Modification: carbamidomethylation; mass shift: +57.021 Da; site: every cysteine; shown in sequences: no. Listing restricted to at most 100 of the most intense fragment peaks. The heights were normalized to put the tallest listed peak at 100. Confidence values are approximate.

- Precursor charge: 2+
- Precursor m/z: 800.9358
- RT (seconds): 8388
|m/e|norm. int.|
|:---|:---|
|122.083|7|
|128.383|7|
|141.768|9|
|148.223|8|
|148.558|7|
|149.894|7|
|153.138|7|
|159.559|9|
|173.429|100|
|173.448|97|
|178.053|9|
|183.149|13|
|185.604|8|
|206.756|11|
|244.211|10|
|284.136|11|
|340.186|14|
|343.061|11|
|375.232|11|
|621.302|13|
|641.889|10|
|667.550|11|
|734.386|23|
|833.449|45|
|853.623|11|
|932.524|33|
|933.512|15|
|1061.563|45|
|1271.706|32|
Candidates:
- ISEPIEVVIMDISR | 0.99
Elemental formula: C70H121N17O23S | Calculated mass: 1599.8542 Da | Bonds covered: 7 of 13 | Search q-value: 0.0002 | Observed mass: 1599.857 Da | Order not shown by the fragments: I1-E3, P4-I5, M10-D11, I12-R14
Fragment ions:
- y(3)+, 375.232
- y(5)+, 621.302
- y(6)+, 734.386
- y(7)+, 833.449
- y(8)+, 932.524
- y(9)+, 1061.563
- y(11)+, 1271.706
- int(EPI), 340.186

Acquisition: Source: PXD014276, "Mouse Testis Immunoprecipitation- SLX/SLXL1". Organism of origin: Mus musculus. Experimental condition: material: testis lysate; treatment: SLX/SLXL1 antibody immunoprecipitation. Protein cleavage by trypsin. Note that fragmentation was by HCD.